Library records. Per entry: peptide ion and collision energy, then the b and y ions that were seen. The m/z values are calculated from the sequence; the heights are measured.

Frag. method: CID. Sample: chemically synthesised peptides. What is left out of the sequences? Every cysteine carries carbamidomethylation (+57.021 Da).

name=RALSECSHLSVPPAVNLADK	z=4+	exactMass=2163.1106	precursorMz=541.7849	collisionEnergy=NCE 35
mass  RA  assignment
1240.6102  1  b11
1054.5099  1  b9
1023.5833  1  y10
1009.5098  1  b19²⁺
1004.5120  1  y19²⁺
968.9935  1  y18²⁺
941.4258  1  b8
924.5149  1  y9
916.4778  1  b17²⁺
912.4515  2  y17²⁺
859.9358  6  b16²⁺
827.4622  18  y8
804.4141  2  y15²⁺
804.3669  2  b7
802.9143  7  b15²⁺
753.3801  39  b14²⁺
730.4094  11  y7
724.3988  6  y14²⁺
717.3348  2  b6
673.3423  5  b19³⁺
669.3351  11  b12²⁺
659.3723  14  y6
646.3314  6  y18³⁺
620.8088  100  b11²⁺
612.3533  57  y12²⁺
611.3210  6  b17³⁺
579.6260  3  y16³⁺
573.6263  4  b16³⁺
571.2746  5  b10²⁺
560.3038  18  y5
557.3042  3  b5
535.6119  6  b15³⁺
512.2953  6  y10²⁺
502.5892  27  b14³⁺
483.2683  5  y14³⁺
478.9101  31  b13³⁺
471.2165  4  b8²⁺
462.7611  39  y9²⁺
454.2576  6  y13³⁺
446.5592  24  b12³⁺
428.2616  5  b4
414.2347  8  y8²⁺
414.2083  8  b11³⁺
402.6871  1  b7²⁺
381.1855  7  b10³⁺
359.1711  2  b6²⁺
352.1748  1  b9³⁺
341.2296  3  b3
333.1768  7  y3
330.1898  7  y6²⁺
314.4801  1  b8³⁺
280.6556  2  y5²⁺
279.1557  1  b5²⁺
262.1397  3  y2
228.1455  1  b2
171.1184  1  b3²⁺
167.0921  1  y3²⁺
END

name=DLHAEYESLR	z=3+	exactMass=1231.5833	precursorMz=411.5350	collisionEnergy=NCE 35
mass  RA  assignment
945.3948  1  b8
867.4207  1  y7
858.3629  2  b7
796.3835  1  y6
729.3203  17  b6
667.3409  5  y5
566.2569  37  b5
559.2855  3  y9²⁺
529.7431  3  b9²⁺
504.2776  37  y4
502.7434  14  y8²⁺
473.2010  26  b8²⁺
437.2143  11  b4
434.2140  1  y7²⁺
429.6851  58  b7²⁺
398.6954  2  y6²⁺
375.2350  100  y3
366.1772  10  b3
365.1638  37  b6²⁺
334.1741  27  y5²⁺
288.2030  14  y2
283.6321  11  b5²⁺
252.6425  8  y4²⁺
229.1183  7  b2
219.1108  1  b4²⁺
188.1212  5  y3²⁺
183.5922  2  b3²⁺
175.1190  16  y1
144.6051  1  y2²⁺
END

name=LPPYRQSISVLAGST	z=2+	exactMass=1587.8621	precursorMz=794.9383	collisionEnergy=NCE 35
mass  RA  assignment
1475.7853  1  y14
1469.8110  1  b14
1382.7791  10  b13
1378.7325  37  y13
1325.7576  11  b12
1281.6797  1  y12
1254.7205  57  b11
1141.6365  82  b10
1118.6165  4  y11
1042.5680  18  b9
962.5153  3  y10
955.5359  74  b8
842.4519  19  b7
834.4567  1  y9
755.4199  12  b6
747.4247  6  y8
738.3963  75  y14²⁺
735.4092  71  b14²⁺
691.8932  56  b13²⁺
689.8699  18  y13²⁺
663.3824  100  b12²⁺
641.3435  2  y12²⁺
634.3406  19  y7
627.8639  48  b11²⁺
571.3218  63  b10²⁺
547.3086  7  y6
521.7877  4  b9²⁺
478.2716  1  b8²⁺
471.2602  3  b4
448.2402  22  y5
421.7296  1  b7²⁺
335.1561  6  y4
308.1969  1  b3
264.1190  1  y3
END

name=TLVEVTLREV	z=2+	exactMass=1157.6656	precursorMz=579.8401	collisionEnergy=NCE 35
mass  RA  assignment
1041.5939  7  b9
944.5411  20  y8
912.5513  47  b8
845.4727  21  y7
756.4502  6  b7
716.4301  14  y6
643.3661  11  b6
617.3617  22  y5
542.3184  14  b5
521.3006  100  b9²⁺
516.3140  21  y4
472.7742  14  y8²⁺
456.7793  14  b8²⁺
443.2500  13  b4
423.2400  4  y7²⁺
403.2299  23  y3
314.2074  10  b3
309.1845  1  y5²⁺
247.1288  11  y2
215.1390  14  b2
END

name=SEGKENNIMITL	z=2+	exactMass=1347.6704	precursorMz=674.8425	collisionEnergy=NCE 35
mass  RA  assignment
1217.5830  2  b11
1132.6030  6  y10
1116.5354  100  b10
1075.5817  1  y9
1003.4513  47  b9
947.4866  2  y8
872.4108  58  b8
818.4440  3  y7
759.3268  14  b7
704.4011  1  y6
645.2839  9  b6
631.3265  9  y11²⁺
609.2952  87  b11²⁺
590.3582  9  y5
566.8052  3  y10²⁺
558.7713  46  b10²⁺
538.2944  2  y9²⁺
531.2409  6  b5
502.2293  18  b9²⁺
477.2741  29  y4
436.7090  2  b8²⁺
402.1983  7  b4
380.1670  1  b7²⁺
346.2336  19  y3
323.1456  1  b6²⁺
274.1034  1  b3
233.1496  54  y2
217.0819  4  b2
END

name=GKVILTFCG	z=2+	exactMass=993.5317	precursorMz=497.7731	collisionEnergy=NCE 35
mass  RA  assignment
919.5070  1  b8
809.4226  7  y7
759.4763  21  b7
710.3542  11  y6
612.4079  66  b6
597.2701  83  y5
511.3603  100  b5
484.1860  100  y4
460.2571  46  b8²⁺
398.2762  74  b4
383.1384  69  y3
380.2418  2  b7²⁺
285.1921  5  b3
256.1837  1  b5²⁺
236.0699  28  y2
199.6417  1  b4²⁺
186.1237  5  b2
END

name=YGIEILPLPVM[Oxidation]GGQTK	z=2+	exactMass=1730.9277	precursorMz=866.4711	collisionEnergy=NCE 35
mass  RA  assignment
1585.8295  1  b15
1568.8716  1  y15
1484.7817  1  b14
1398.7661  1  y13
1356.7231  1  b13
1299.7018  1  b12
1269.7235  4  y12
1242.6803  1  b11
1156.6394  24  y11
1095.6449  1  b10
1043.5554  100  y10
996.5764  1  b9
946.5026  2  y9
899.5237  8  b8
833.4186  17  y8
786.4396  2  b7
784.9395  1  y15²⁺
756.4287  1  y14²⁺
736.3658  1  y7
699.8867  1  y13²⁺
689.3868  25  b6
637.2974  1  y6
635.3654  1  y12²⁺
578.8234  1  y11²⁺
576.3028  11  b5
522.2813  1  y10²⁺
490.2620  1  y5
463.2187  4  b4
433.2405  1  y4
417.2129  1  y8²⁺
376.2191  1  y3
334.1761  1  b3
248.1605  1  y2
END

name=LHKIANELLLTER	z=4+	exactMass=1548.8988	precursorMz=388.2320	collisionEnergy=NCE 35
mass  RA  assignment
1032.6200  1  b9
919.5359  1  b8
806.4519  1  b7
744.4614  1  y6
718.9146  1  y12²⁺
677.4093  1  b6
650.3852  1  y11²⁺
631.3774  1  y5
623.8795  1  b11²⁺
586.3377  1  y10²⁺
573.3557  21  b10²⁺
563.3664  2  b5
518.2933  33  y4
516.8137  100  b9²⁺
494.2771  2  y8²⁺
492.3293  3  b4
460.2716  33  b8²⁺
459.2697  2  b12³⁺
437.2556  2  y7²⁺
433.9259  2  y11³⁺
416.2554  13  b11³⁺
405.2092  34  y3
403.7296  22  b7²⁺
382.5729  11  b10³⁺
379.2452  68  b3
344.8782  3  b9³⁺
339.2083  2  b6²⁺
307.1835  10  b8³⁺
304.1616  10  y2
282.1868  3  b5²⁺
269.4888  2  b7³⁺
259.6503  15  y4²⁺
251.1503  16  b2
226.4746  2  b6³⁺
203.1082  10  y3²⁺
190.1263  1  b3²⁺
188.4603  1  b5³⁺
175.1190  4  y1
152.5844  1  y2²⁺
127.0866  1  b3³⁺
126.0788  2  b2²⁺
END

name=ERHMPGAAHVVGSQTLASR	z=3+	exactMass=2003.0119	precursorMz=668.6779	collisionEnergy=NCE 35
mass  RA  assignment
1353.7234  1  y14
1296.7019  1  y13
1225.6648  2  y12
1185.5946  1  b11
1154.6277  2  y11
1086.5261  1  b10
1017.5687  28  y10
987.4578  5  b9
918.5003  97  y9
915.4574  4  b18²⁺
871.9414  6  b17²⁺
859.9414  6  y17²⁺
850.3988  32  b8
836.4229  8  b16²⁺
819.4319  70  y8
791.4119  21  y16²⁺
779.3617  14  b7
762.4105  17  y7
729.3569  8  b14²⁺
725.8917  20  y15²⁺
677.3653  5  y14²⁺
675.3784  5  y6
651.3032  92  b5
648.8546  9  y13²⁺
621.8116  20  b12²⁺
613.3360  14  y12²⁺
593.3009  70  b11²⁺
577.8174  14  y11²⁺
554.2504  22  b4
547.3198  12  y5
543.7667  67  b10²⁺
509.2880  3  y10²⁺
494.2325  100  b9²⁺
459.7538  4  y9²⁺
446.2722  5  y4
425.7031  7  b8²⁺
423.2099  3  b3
410.2196  4  y8²⁺
390.1845  4  b7²⁺
381.7089  3  y7²⁺
338.1928  2  y6²⁺
333.1881  4  y3
326.1552  3  b5²⁺
286.1510  4  b2
274.1635  2  y5²⁺
262.1510  5  y2
212.1086  1  b3²⁺
END

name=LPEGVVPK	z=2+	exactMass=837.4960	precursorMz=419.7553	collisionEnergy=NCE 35
mass  RA  assignment
725.4192  13  y7
692.3978  1  b7
628.3665  16  y6
595.3450  10  b6
499.3239  7  y5
496.2766  3  b5
442.3024  1  y4
397.2082  2  b4
363.2133  100  y7²⁺
343.2340  3  y3
340.1867  3  b3
314.6869  1  y6²⁺
250.1656  1  y5²⁺
244.1656  12  y2
211.1441  5  b2
147.1128  2  y1
END

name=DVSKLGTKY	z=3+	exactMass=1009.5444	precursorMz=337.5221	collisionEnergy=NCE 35
mass  RA  assignment
581.3293  1  y5
543.3137  1  b5
468.2453  1  y4
448.2660  1  y8²⁺
430.2296  1  b4
415.2425  1  b8²⁺
411.2238  1  y3
398.7318  100  y7²⁺
355.2158  1  y6²⁺
351.1951  1  b7²⁺
310.1761  1  y2
302.1347  1  b3
291.1683  1  y5²⁺
272.1605  1  b5²⁺
234.6263  1  y4²⁺
215.1026  10  b2
206.1155  1  y3²⁺
182.0812  1  y1
END

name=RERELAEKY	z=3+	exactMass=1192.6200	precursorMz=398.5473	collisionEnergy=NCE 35
mass  RA  assignment
752.3825  1  y6
684.3787  1  b5
623.3399  1  y5
571.2947  1  b4
519.2667  1  y8²⁺
510.2558  2  y4
506.7803  100  b8²⁺
454.7455  2  y7²⁺
442.7329  49  b7²⁺
439.2187  1  y3
378.2116  11  b6²⁺
376.6949  1  y6²⁺
342.6930  2  b5²⁺
312.1736  1  y5²⁺
310.1761  4  y2
286.1510  6  b2
255.6316  1  y4²⁺
221.6297  2  b3²⁺
220.1130  1  y3²⁺
182.0812  22  y1
END

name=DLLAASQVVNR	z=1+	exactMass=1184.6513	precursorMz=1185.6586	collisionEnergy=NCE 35
mass  RA  assignment
1070.6317  100  y10
1011.5469  1  b10
957.5476  3  y9
897.5040  2  b9
844.4636  2  y8
798.4356  5  b8
773.4265  3  y7
702.3893  2  y6
699.3672  2  b7
615.3573  1  y5
571.3086  2  b6
487.2987  1  y4
484.2766  3  b5
413.2395  2  b4
388.2303  1  y3
342.2024  1  b3
END